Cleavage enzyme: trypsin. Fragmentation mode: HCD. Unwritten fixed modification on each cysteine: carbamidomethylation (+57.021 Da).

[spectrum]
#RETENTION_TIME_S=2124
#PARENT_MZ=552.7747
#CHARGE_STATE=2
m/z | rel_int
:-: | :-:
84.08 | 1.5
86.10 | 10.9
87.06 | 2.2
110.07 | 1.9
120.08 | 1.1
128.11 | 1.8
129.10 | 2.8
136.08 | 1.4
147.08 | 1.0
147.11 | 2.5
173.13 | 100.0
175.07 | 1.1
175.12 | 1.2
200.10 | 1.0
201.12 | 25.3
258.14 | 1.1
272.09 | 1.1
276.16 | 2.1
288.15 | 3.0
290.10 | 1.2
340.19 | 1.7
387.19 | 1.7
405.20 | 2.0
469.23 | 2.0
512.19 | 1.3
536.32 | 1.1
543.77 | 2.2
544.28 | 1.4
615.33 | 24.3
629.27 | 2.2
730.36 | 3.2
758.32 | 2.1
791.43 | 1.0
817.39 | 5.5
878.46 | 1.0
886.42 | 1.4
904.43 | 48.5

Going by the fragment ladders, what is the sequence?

The precursor at m/z 552.7747, charge 2+, has a neutral mass of 1103.535 Da.

Reading the y ions from the C-terminus, with water plus a proton (19.018) as the start:
y1 147.11: +128.09 = K
y2 276.16: +129.05 = E
y3 405.20: +129.04 = E
y5 615.33: +210.13 = a gap, perhaps L/I + P
y6 730.36: +115.03 = D
y7 817.39: +87.03 = S
y8 904.43: +87.04 = S
Gap between the last y ion and the whole peptide (MH+): 200.11 = a gap, perhaps L/I + S, or T + V

b series read N-terminus first; origin at a proton (1.007):
b2 201.12: +200.11 = a gap, perhaps L/I + S, or T + V
b3 288.15: +87.03 = S

Result: [200.11 Da]SSD[210.13 Da]EEK, incomplete where a mass is shown.

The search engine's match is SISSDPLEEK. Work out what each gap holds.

200.11 Da is SI, whose residues add up to 200.116.
210.13 Da is PL, whose residues add up to 210.137.
Total: 1103.535 Da calculated, 1103.535 Da from the precursor.

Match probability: 99%
Fragment assignments: 84.08 = imm. K-NH3, 86.10 = imm. L/I, 129.10 = y1-H2O+, 147.08 = int SS-CO, 147.11 = y1+, 173.13 = a2+, 175.07 = int SS, 201.12 = b2+, 258.14 = y2-H2O+, 272.09 = int SSD-H2O, 276.16 = y2+, 288.15 = b3+, 290.10 = int SSD, 340.19 = int PLE, 387.19 = y3-H2O+, 405.20 = y3+, 469.23 = int PLEE, 543.77 = parent-H2O++, 615.33 = y5+, 730.36 = y6+, 817.39 = y7+, 886.42 = y8-H2O+, 904.43 = y8+